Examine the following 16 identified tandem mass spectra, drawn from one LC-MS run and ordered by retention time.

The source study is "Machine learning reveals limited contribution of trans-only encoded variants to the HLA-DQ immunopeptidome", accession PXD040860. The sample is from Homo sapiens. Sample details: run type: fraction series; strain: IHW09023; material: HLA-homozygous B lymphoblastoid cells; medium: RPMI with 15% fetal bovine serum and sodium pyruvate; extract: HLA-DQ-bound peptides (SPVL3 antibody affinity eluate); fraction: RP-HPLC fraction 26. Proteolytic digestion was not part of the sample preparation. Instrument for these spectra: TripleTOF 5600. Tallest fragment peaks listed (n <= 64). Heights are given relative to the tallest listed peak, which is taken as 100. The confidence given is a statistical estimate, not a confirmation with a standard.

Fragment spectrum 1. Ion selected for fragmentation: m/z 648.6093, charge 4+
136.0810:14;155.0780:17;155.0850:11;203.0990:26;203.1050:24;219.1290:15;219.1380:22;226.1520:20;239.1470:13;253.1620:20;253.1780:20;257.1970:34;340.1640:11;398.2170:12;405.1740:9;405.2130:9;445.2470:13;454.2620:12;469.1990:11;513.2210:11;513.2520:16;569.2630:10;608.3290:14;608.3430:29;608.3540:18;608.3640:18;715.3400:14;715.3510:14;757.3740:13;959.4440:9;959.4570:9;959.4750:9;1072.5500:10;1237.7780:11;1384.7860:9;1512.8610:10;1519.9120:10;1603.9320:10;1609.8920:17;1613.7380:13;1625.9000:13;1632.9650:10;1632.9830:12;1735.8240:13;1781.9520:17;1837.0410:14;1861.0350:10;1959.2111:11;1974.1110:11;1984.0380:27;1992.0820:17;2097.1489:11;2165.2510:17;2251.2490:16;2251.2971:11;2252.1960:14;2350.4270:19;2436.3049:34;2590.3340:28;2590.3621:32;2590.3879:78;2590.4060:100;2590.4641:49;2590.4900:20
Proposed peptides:
#1 GPPKLDIRKEEKQIMIDIFHPS, probability 0.90
Error: +5.4 ppm
Fragment assignments:
- 155.0780: b2
- 203.1050: y2
- 340.1640: y3
- 608.3430: b6
- 715.3400: y6
- 959.4570: y8
- 1072.5500: y9
- 1519.9120: b13
- 1632.9650: b14
- 1974.1110: b17-H2O
- 1984.0380: y16
- 1992.0820: b17
- 2252.1960: b19

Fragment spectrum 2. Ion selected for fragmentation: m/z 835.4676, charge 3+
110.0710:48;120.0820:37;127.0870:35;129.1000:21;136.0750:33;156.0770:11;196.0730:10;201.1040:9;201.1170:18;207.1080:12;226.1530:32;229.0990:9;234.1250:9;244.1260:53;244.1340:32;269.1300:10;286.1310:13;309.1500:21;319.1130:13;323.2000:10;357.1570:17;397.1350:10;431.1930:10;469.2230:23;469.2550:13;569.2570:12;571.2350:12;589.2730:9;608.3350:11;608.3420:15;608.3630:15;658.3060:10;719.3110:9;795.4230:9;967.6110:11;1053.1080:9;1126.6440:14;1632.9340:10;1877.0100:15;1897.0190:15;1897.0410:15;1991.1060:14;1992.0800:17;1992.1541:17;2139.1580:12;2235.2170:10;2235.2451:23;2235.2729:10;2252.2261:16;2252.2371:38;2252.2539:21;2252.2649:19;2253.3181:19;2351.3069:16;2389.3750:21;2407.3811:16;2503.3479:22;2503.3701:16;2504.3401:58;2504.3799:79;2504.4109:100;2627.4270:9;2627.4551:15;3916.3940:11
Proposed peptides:
#1 GPPKLDIRKEEKQIMIDIFHP, probability 0.90
Error: +7.5 ppm
Fragment assignments:
- 110.0710: imm(H)
- 120.0820: imm(F)
- 127.0870: a2
- 234.1250: b3-H2O
- 608.3420: b6
- 1053.1080: b18++
- 1126.6440: b19++
- 1632.9340: b14
- 1877.0100: b16
- 1897.0410: y15
- 1992.0800: b17
- 2235.2170: b19-NH3
- 2235.2451: y18-H2O
- 2252.2539: b19
- 2253.3181: y18
- 2389.3750: b20
- 2504.3799: parent

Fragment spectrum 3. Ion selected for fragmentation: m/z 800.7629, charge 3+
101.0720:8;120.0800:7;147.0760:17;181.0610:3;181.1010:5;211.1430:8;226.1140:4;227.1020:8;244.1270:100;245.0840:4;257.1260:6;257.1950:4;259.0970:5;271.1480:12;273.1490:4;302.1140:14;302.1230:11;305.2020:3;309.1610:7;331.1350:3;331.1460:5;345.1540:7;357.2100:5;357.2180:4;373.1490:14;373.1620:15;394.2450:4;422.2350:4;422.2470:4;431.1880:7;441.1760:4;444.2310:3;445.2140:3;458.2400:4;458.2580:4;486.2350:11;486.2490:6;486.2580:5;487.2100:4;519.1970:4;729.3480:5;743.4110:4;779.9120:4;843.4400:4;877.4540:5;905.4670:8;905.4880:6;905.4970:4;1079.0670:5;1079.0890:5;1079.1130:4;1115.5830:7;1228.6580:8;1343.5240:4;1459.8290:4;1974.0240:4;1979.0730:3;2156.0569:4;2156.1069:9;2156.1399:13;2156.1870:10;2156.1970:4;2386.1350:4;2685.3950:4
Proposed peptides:
#1 VSKMRMATPLLMQALPM(ox)GALPQ, probability 0.90
Error: +4.5 ppm
Fragment assignments:
- 101.0720: imm(Q)
- 147.0760: y1
- 226.1140: y2-H2O
- 227.1020: y2-NH3
- 244.1270: y2
- 302.1140: int PM(ox)G
- 331.1350: int MQA
- 357.2100: y3
- 373.1490: int PM(ox)GA
- 444.2310: b8-H2O++
- 486.2350: int PM(ox)GAL
- 729.3480: y7
- 779.9120: b14++
- 905.4670: b8
- 1079.0670: b20++
- 1115.5830: b10
- 1228.6580: b11

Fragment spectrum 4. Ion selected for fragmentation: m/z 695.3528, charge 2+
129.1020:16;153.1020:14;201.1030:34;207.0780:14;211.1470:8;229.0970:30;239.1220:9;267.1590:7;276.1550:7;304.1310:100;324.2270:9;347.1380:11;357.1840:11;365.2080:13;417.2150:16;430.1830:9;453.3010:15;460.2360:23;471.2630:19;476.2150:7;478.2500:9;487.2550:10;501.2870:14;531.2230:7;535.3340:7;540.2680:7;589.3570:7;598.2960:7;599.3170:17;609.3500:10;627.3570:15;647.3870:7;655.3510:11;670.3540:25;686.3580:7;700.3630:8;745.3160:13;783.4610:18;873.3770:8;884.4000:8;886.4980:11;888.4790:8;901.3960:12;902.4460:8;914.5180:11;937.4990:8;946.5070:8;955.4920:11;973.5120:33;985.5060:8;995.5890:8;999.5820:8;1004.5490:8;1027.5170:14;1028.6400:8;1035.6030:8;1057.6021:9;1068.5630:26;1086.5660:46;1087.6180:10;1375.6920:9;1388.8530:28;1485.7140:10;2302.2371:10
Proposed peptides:
#1 MATPLLM(ox)QALPMG, probability 0.98
Error: +3.2 ppm
Fragment assignments:
- 207.0780: y2
- 304.1310: b3
- 324.2270: int PLL
- 347.1380: int M(ox)QA
- 417.2150: y4
- 471.2630: int PLLM(ox)
- 599.3170: int PLLM(ox)Q
- 609.3500: b6-H2O
- 627.3570: b6
- 670.3540: int PLLM(ox)QA
- 902.4460: b8
- 1068.5630: b10-H2O
- 1086.5660: b10

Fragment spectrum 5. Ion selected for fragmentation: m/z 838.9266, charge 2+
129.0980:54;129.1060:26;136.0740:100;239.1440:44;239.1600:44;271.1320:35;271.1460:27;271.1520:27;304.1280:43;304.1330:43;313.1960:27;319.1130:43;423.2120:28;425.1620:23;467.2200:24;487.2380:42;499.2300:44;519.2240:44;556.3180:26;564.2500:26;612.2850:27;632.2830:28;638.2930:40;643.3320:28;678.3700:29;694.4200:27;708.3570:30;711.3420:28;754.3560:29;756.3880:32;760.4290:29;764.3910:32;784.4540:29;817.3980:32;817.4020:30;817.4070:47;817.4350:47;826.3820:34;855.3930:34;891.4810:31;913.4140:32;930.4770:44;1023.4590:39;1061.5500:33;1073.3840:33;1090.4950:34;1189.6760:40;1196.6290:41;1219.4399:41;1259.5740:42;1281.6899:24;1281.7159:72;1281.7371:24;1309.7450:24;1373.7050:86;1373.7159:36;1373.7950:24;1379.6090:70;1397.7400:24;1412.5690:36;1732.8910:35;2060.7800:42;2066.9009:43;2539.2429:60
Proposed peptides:
#1 MRM(ox)ATPLLMQALPMG, probability 0.90
Error: +6.2 ppm
Fragment assignments:
- 271.1320: b2-NH3
- 304.1330: y3
- 678.3700: b12-H2O++
- 764.3910: y14-H2O++
- 817.4070: b7
- 930.4770: b8
- 1061.5500: b9
- 1196.6290: b11-CH4SO
- 1373.7050: b12

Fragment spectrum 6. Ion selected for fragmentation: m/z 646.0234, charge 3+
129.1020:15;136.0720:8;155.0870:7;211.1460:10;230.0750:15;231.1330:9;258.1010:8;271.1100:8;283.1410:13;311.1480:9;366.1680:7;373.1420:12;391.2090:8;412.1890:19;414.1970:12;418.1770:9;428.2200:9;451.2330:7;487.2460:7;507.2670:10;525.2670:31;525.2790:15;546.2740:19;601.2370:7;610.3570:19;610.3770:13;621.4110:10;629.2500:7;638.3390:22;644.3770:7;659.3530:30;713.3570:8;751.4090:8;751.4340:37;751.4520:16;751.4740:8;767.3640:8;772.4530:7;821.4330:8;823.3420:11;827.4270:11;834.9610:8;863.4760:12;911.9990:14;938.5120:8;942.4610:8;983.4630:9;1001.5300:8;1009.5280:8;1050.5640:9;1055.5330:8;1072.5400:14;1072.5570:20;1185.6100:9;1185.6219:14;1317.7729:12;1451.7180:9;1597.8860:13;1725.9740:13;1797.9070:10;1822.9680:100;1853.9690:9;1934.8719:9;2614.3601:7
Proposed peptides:
#1 IPGAGEIIIADNIIKFDH, probability 0.99
Error: +0.9 ppm
Fragment assignments:
- 155.0870: int PG
- 211.1460: b2
- 271.1100: y2
- 283.1410: int PGAG
- 412.1890: int PGAGE
- 414.1970: int IADN
- 418.1770: y3
- 507.2670: b6-H2O
- 525.2670: b6
- 546.2740: y4
- 610.3570: a7
- 638.3390: b7
- 659.3530: y5
- 751.4340: b8
- 772.4530: y6
- 834.9610: y15++
- 863.4760: y16++
- 911.9990: y17++
- 983.4630: y8-H2O
- 1001.5300: y8
- 1050.5640: b11
- 1055.5330: y9-NH3
- 1072.5400: y9
- 1185.6219: y10
- 1597.8860: y14
- 1725.9740: y16
- 1822.9680: y17

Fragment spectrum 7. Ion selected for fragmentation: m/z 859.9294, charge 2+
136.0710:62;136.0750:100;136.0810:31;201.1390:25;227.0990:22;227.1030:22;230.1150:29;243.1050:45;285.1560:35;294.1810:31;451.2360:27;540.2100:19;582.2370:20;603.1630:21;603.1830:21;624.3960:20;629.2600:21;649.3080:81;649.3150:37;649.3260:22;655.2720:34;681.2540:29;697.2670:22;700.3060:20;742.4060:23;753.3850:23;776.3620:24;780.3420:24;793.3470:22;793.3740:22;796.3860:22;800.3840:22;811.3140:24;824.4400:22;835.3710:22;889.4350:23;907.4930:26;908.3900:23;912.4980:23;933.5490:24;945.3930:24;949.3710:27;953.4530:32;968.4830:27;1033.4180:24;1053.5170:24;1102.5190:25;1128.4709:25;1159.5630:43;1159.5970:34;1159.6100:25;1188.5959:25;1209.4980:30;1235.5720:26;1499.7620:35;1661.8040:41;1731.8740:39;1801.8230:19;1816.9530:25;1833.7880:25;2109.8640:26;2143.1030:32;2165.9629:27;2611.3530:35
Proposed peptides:
#1 GINQFSYLFPEEFK, probability 0.90
Error: +5.3 ppm
Fragment assignments:
- 136.0750: imm(Y)
- 285.1560: b3
- 294.1810: y2
- 649.3150: y5
- 793.3470: b7-NH3
- 796.3860: y6
- 1053.5170: b9-NH3
- 1159.5630: y9
- 1661.8040: y13

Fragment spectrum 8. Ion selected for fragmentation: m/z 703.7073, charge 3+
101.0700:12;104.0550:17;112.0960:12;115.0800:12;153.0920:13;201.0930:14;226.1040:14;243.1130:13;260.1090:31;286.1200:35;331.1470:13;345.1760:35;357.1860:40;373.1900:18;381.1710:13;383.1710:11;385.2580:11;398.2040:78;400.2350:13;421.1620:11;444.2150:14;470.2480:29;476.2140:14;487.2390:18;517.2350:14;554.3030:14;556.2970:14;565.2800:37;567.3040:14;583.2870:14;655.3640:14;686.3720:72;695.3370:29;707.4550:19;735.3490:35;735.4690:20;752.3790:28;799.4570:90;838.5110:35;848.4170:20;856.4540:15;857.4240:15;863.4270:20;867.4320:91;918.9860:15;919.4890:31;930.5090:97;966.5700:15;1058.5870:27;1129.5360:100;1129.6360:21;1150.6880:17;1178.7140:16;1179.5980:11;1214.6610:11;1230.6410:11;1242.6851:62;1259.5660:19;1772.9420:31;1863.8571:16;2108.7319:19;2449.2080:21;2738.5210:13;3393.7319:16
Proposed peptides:
#1 RM(ox)ATPLLMQALPMGALPQGP, probability 0.90
Error: +2.7 ppm
Fragment assignments:
- 101.0700: imm(Q)
- 104.0550: imm(M)
- 260.1090: int MGA
- 286.1200: int PMG
- 331.1470: int MQA
- 357.1860: b3-H2O
- 373.1900: int LMQ
- 381.1710: y4-NH3
- 398.2040: y4
- 400.2350: b7++
- 470.2480: int PMGAL
- 476.2140: b4
- 556.2970: b10-H2O++
- 565.2800: b10++
- 567.3040: int PMGALP
- 686.3720: b6
- 799.4570: b7
- 856.4540: b16++
- 867.4320: y9
- 930.5090: b8
- 1058.5870: b9
- 1129.6360: b10
- 1179.5980: y12
- 1242.6851: b11

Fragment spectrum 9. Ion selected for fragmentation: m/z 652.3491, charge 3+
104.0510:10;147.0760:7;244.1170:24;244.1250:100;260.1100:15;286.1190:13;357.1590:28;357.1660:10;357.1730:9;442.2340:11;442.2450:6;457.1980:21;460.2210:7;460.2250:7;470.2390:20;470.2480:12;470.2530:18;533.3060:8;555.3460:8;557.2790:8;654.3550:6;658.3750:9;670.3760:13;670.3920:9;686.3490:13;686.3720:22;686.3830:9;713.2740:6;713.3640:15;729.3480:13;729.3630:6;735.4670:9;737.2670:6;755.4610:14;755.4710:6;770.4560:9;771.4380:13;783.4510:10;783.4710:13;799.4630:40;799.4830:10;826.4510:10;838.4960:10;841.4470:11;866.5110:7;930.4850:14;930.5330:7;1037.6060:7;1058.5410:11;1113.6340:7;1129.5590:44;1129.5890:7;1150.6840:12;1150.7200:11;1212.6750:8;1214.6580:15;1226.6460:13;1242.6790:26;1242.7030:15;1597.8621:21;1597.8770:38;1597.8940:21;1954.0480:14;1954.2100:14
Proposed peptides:
#1 RMATPLLM(ox)QALPMGALPQ, probability 0.95
#2 RM(ox)ATPLLMQALPMGALPQ, probability 0.05
Error: +2.7 ppm
Fragment assignments for the leading candidate:
- 104.0510: imm(M)
- 147.0760: y1
- 244.1250: y2
- 260.1100: int MGA
- 286.1190: int PMG
- 357.1590: int PMGA
- 442.2340: b4-H2O
- 460.2210: int LM(ox)QA
- 460.2250: b4
- 470.2390: int PMGAL
- 557.2790: b5
- 670.3760: b6
- 713.3640: y7
- 755.4610: a7
- 783.4510: b7
- 826.4510: y8
- 930.4850: b8
- 1058.5410: b9
- 1129.5890: b10
- 1214.6580: a11
- 1242.6790: b11

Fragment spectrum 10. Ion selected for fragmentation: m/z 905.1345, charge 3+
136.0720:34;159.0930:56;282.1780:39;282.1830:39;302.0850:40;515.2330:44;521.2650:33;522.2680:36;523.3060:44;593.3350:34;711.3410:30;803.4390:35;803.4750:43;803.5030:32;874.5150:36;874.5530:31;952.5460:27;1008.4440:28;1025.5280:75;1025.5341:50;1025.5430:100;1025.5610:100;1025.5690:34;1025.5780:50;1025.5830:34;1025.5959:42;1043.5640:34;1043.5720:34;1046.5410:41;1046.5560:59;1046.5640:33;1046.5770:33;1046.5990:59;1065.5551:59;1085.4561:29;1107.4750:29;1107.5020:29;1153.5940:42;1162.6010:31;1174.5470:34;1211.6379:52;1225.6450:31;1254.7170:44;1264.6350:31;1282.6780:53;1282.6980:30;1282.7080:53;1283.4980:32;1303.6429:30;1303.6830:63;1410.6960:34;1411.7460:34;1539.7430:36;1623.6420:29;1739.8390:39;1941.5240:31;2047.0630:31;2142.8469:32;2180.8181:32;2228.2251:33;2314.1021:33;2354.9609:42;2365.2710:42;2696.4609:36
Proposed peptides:
#1 VPRLPEFADWAQEQGDAPAILFDK, probability 0.90
Error: +9.9 ppm
Fragment assignments:
- 159.0930: imm(W)
- 282.1830: b5++
- 515.2330: int WAQE
- 593.3350: int PRLPE
- 803.4750: y7
- 874.5150: y8
- 1025.5430: b9
- 1046.5560: y10
- 1211.6379: b10
- 1264.6350: b11-H2O
- 1282.6780: b11
- 1303.6429: y12
- 1410.6960: b12
- 1539.7430: b13

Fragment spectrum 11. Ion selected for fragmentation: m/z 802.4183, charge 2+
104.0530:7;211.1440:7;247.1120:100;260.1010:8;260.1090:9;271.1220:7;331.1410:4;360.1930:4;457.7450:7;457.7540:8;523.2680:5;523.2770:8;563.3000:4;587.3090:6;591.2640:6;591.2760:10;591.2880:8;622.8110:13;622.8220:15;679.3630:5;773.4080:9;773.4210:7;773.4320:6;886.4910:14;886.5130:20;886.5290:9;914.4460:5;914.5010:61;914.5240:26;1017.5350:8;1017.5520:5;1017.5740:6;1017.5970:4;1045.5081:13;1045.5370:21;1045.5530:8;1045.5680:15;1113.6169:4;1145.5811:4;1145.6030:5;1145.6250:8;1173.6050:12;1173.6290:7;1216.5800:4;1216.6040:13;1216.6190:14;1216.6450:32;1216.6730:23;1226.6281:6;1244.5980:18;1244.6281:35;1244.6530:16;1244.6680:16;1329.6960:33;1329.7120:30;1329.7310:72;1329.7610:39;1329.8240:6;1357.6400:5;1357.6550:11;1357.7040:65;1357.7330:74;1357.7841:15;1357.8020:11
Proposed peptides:
#1 MRMATPLLMQALPM, probability 0.90
Error: +6.4 ppm
Fragment assignments:
- 104.0530: imm(M)
- 247.1120: y2
- 271.1220: b2-NH3
- 331.1410: int MQA
- 360.1930: y3
- 457.7540: b8++
- 523.2680: b9++
- 587.3090: b10++
- 591.2760: b5
- 622.8220: b11++
- 679.3630: b12++
- 886.5130: a8
- 914.5010: b8
- 1017.5520: a9
- 1045.5370: b9
- 1145.6030: a10
- 1173.6050: b10
- 1216.6450: a11
- 1226.6281: b11-H2O
- 1244.6281: b11
- 1329.7310: a12
- 1357.7040: b12

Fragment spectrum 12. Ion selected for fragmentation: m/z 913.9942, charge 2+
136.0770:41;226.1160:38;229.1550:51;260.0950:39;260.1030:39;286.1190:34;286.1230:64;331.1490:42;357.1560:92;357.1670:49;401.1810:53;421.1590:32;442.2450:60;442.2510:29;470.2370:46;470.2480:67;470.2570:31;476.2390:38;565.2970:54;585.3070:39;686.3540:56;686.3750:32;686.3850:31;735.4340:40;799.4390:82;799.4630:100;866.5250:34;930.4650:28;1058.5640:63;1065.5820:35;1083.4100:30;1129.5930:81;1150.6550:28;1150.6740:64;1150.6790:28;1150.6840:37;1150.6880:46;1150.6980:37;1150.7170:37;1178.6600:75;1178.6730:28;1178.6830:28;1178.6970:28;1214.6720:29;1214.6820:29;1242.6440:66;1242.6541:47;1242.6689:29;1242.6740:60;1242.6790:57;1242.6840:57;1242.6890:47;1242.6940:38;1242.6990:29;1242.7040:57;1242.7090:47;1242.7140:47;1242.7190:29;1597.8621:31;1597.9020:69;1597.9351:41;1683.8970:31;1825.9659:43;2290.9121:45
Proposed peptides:
#1 RM(ox)ATPLLMQALPMGALP, probability 0.99
Error: +6.7 ppm
Fragment assignments:
- 229.1550: y2
- 260.1030: int MGA
- 286.1230: b2-H2O
- 331.1490: int MQA
- 357.1560: int PMGA
- 357.1670: b3-H2O
- 470.2480: int PMGAL
- 476.2390: b4
- 565.2970: b10++
- 585.3070: y6
- 686.3750: b6
- 799.4390: b7
- 930.4650: b8
- 1058.5640: b9
- 1065.5820: b10-CH4SO
- 1129.5930: b10
- 1178.6730: b11-CH4SO
- 1214.6720: a11
- 1242.6689: b11

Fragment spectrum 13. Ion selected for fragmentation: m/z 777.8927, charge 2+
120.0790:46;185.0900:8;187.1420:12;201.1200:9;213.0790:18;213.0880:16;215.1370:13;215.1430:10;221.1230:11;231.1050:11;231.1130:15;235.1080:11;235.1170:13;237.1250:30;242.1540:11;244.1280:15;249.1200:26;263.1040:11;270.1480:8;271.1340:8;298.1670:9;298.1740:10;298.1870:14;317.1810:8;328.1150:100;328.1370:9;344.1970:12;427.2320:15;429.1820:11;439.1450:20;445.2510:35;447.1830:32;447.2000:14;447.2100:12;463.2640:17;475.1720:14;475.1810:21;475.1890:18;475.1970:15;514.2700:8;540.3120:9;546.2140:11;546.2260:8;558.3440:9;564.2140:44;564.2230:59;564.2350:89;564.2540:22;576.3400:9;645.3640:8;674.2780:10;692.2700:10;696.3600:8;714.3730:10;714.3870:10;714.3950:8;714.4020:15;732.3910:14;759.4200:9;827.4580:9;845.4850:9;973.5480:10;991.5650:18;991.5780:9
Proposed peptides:
#1 FTLTISSLQPDDFA, probability 0.90
Error: +6.1 ppm
Fragment assignments:
- 120.0790: imm(F)
- 221.1230: a2
- 231.1130: b2-H2O
- 237.1250: y2
- 249.1200: b2
- 328.1150: int PDD
- 344.1970: b3-H2O
- 445.2510: b4-H2O
- 463.2640: b4
- 475.1890: int PDDF
- 546.2140: y5-H2O
- 558.3440: b5-H2O
- 564.2350: y5
- 576.3400: b5
- 645.3640: b6-H2O
- 674.2780: y6-H2O
- 692.2700: y6
- 732.3910: b7-H2O
- 845.4850: b8-H2O
- 973.5480: b9-H2O
- 991.5650: b9

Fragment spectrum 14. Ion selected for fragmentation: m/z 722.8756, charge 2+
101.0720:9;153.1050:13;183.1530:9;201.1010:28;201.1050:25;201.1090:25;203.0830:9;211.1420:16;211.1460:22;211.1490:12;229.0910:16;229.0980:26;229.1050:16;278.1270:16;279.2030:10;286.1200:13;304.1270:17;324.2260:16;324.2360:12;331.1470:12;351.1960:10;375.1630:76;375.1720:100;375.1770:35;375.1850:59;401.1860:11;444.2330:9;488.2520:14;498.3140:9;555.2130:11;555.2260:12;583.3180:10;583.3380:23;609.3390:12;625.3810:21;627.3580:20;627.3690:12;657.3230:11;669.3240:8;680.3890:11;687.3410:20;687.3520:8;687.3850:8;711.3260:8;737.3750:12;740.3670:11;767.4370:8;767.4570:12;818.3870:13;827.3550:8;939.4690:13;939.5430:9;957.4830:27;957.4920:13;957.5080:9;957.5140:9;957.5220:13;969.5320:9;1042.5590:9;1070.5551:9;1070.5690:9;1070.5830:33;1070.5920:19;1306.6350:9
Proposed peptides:
#1 MATPLLMQALPMGA, probability 0.99
Error: +5.4 ppm
Fragment assignments:
- 101.0720: imm(Q)
- 203.0830: b2
- 278.1270: y3
- 286.1200: b3-H2O
- 304.1270: b3
- 324.2260: int PLL
- 331.1470: int MQA
- 375.1720: y4
- 401.1860: b4
- 444.2330: int LMQA
- 488.2520: y5
- 609.3390: b6-H2O
- 627.3580: b6
- 687.3520: y7
- 740.3670: b7-H2O
- 818.3870: y8
- 939.4690: b9-H2O
- 957.4920: b9
- 1070.5690: b10

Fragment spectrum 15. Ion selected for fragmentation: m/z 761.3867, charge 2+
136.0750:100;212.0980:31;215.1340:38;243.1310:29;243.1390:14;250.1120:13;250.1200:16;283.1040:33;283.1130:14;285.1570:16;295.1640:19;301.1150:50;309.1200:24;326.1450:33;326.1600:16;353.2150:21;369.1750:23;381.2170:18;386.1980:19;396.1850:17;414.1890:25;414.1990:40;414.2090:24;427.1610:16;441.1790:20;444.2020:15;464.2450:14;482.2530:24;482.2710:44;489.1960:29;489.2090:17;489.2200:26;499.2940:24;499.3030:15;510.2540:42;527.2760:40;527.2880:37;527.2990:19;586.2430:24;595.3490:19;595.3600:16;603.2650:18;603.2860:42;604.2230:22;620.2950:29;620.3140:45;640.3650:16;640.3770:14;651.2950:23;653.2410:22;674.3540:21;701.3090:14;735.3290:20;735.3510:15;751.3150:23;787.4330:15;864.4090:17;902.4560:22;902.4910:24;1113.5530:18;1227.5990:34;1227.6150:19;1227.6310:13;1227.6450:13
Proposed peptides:
#1 IEGNLIFDPNNYL, probability 0.99
Error: +5.1 ppm
Fragment assignments:
- 136.0750: imm(Y)
- 243.1310: b2
- 283.1040: int EGN-H2O
- 285.1570: int GNL
- 295.1640: y2
- 301.1150: int EGN
- 326.1450: int PNN
- 386.1980: a4
- 396.1850: b4-H2O
- 414.1990: b4
- 441.1790: int DPNN
- 489.2090: int PNNY
- 510.2540: b5-NH3
- 620.2950: y5
- 640.3650: b6
- 735.3290: y6
- 787.4330: b7
- 902.4560: b8
- 1113.5530: b10
- 1227.5990: b11

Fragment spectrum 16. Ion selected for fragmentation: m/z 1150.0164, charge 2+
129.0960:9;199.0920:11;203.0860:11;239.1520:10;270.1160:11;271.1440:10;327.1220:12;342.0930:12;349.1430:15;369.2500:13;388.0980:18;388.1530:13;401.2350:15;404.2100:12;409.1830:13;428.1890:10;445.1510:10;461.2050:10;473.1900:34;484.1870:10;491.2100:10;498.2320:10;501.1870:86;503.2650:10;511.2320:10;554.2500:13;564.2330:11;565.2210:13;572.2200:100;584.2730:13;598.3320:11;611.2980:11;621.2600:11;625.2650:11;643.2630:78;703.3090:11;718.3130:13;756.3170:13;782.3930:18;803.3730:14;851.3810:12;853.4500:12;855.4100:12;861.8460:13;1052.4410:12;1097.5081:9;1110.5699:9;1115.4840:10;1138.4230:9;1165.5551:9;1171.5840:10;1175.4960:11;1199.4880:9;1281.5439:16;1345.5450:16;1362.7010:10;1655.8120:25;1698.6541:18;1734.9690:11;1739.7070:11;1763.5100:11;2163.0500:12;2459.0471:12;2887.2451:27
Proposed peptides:
#1 (ac)-DDDIAALVVDNGSGM(ox)CKAGFAGD, probability 0.90
Error: +17.5 ppm
Fragment assignments:
- 369.2500: int IAAL
- 388.0980: b3
- 409.1830: y4
- 473.1900: a4
- 501.1870: b4
- 572.2200: b5
- 625.2650: b6-H2O
- 643.2630: b6
- 851.3810: y9-CH4SO
- 855.4100: b8
- 1052.4410: y12-CH4SO
- 1165.5551: b11-H2O
- 1345.5450: y14